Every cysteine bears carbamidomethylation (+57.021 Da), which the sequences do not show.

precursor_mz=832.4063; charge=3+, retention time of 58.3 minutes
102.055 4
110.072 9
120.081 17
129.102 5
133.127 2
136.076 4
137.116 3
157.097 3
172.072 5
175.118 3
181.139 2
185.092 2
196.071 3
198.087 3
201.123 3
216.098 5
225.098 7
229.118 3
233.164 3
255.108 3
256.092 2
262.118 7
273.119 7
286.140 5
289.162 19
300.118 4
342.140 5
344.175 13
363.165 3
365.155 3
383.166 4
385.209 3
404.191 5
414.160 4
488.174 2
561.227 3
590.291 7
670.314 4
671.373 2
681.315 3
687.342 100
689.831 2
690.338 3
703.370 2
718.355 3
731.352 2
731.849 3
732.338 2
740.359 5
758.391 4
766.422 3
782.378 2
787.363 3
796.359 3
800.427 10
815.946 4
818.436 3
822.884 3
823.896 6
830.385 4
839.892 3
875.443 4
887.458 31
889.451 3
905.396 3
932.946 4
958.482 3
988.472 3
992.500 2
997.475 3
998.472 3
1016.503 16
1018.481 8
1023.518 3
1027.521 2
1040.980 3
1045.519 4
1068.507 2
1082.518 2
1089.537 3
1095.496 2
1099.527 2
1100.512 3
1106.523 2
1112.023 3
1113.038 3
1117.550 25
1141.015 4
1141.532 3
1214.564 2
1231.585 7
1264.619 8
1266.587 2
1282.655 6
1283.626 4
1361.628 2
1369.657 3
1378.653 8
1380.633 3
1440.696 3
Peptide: NGTSSGTGKDLVFNTESLPSVDNR
Chance of being right: 0.99
PTMs: none
Theoretical neutral mass: 2494.1936 Da
Error: +1.4 ppm
Explained intensity: 66%
Backbone bonds with an ion: 15 of 23
Source protein: Ubiquitin carboxyl-terminal hydrolase 34 (USP34, Q70CQ2)
Position in protein: 665-688
Organism: Homo sapiens
Peak annotations: {"102.055": "imm E", "120.081": "imm F", "157.097": "PS-CO internal", "172.072": "b2", "175.118": "y1", "185.092": "PS internal", "198.087": "NT-H2O internal", "201.123": "SL internal", "216.098": "NT internal", "229.118": "DL internal", "255.108": "b3-H2O", "256.092": "b3-NH3", "262.118": "FN internal", "273.119": "b3", "289.162": "y2", "342.140": "b4-H2O", "344.175": "y6(2+)", "363.165": "FNT internal", "385.209": "SLPS internal", "404.191": "y3", "590.291": "y5", "670.314": "y6-NH3", "681.315": "b14-NH3(2+)", "687.342": "y6", "689.831": "b14(2+)", "690.338": "b14(2+) isotope", "731.352": "b15-H2O(2+)", "731.849": "b15-NH3(2+)", "740.359": "b15(2+)", "796.359": "b16-NH3(2+)", "800.427": "y7", "887.458": "y8", "905.396": "b10", "988.472": "b20-NH3(2+)", "1016.503": "y9", "1018.481": "b11", "1117.550": "b12", "1214.564": "y11-NH3", "1231.585": "y11", "1264.619": "b13", "1361.628": "b14-NH3", "1378.653": "b14"}

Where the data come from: Taxon: Homo sapiens. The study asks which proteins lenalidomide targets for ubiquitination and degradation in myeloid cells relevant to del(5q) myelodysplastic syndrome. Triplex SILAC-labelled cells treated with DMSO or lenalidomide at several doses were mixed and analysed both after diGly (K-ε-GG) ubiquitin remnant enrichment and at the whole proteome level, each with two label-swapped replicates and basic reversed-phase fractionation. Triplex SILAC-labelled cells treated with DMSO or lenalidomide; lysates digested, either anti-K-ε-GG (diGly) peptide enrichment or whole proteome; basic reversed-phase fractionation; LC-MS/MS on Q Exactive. Recorded for this sample: extract: whole proteome; method: triplex SILAC (light/medium/heavy), basic reversed-phase fractionation, Q Exactive; silac mix: light DMSO, medium lenalidomide 1 uM, heavy lenalidomide 10 uM; fraction: 03. Proteins were proteolysed with trypsin. MS2 fragmentation method: HCD.